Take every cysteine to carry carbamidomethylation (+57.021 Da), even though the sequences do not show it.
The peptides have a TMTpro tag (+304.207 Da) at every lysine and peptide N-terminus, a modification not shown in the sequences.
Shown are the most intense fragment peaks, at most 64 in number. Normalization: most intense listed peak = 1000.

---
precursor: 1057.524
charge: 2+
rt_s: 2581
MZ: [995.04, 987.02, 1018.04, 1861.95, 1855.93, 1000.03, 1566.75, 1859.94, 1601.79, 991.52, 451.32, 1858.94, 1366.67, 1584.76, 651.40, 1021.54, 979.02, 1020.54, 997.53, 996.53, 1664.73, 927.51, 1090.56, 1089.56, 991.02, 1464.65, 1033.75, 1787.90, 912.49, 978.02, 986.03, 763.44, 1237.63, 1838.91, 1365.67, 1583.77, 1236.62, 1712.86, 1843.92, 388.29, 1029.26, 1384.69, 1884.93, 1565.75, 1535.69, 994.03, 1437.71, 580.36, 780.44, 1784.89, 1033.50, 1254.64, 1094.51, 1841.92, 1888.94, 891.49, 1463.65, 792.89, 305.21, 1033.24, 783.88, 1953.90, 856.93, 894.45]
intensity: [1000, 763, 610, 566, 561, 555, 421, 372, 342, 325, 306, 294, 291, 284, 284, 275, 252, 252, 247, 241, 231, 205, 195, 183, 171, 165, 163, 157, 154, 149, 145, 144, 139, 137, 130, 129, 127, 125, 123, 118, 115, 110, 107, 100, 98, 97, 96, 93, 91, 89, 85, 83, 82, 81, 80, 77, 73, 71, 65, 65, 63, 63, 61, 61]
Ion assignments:
  305.21 intact tag
  451.32 y1
  580.36 y2
  651.40 y3
  763.44 b4
  780.44 y4
  891.49 b5
  927.51 y5
  996.53 y6-H3PO4
  997.53 y6-H3PO4 13C
  1020.54 b6
  1021.54 b6 13C
  1089.56 b7-H3PO4
  1090.56 b7-H3PO4 13C
  1094.51 y6
  1236.62 b8-H3PO4
  1237.63 b8-H3PO4 13C
  1365.67 b9-H3PO4
  1463.65 b9
  1565.75 b11-H3PO4
Assignment: NTSRQES[Phospho]FEAEK
Conf.: confident
Modifications: phosphorylation on S7
Elemental formula: C74[13C]14H143N20[15N]4O33P
Share of listed intensity explained: 25%
Bonds covered: 8 of 11

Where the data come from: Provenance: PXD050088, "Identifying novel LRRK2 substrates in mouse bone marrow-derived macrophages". Sample organism: Mus musculus. The study asks how the Parkinson's disease-linked LRRK2 G2019S variant, and a kinase-dead D1994A mutant, change LRRK2 substrate phosphorylation in mouse bone marrow-derived macrophages after lysosomal damage. Wild-type and mutant macrophages, untreated or treated with LLOMe, were compared by TMTpro 16-plex proteomics and phosphoproteomics with four replicates per condition. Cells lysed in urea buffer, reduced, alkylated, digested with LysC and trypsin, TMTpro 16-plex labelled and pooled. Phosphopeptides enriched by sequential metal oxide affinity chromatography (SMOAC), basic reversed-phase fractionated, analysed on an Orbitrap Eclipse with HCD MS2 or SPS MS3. Conditions of this sample: material: bone marrow-derived macrophages. Peptides were produced with trypsin as the protease. The measurements used Orbitrap Eclipse as the mass spectrometer and CID for fragmentation.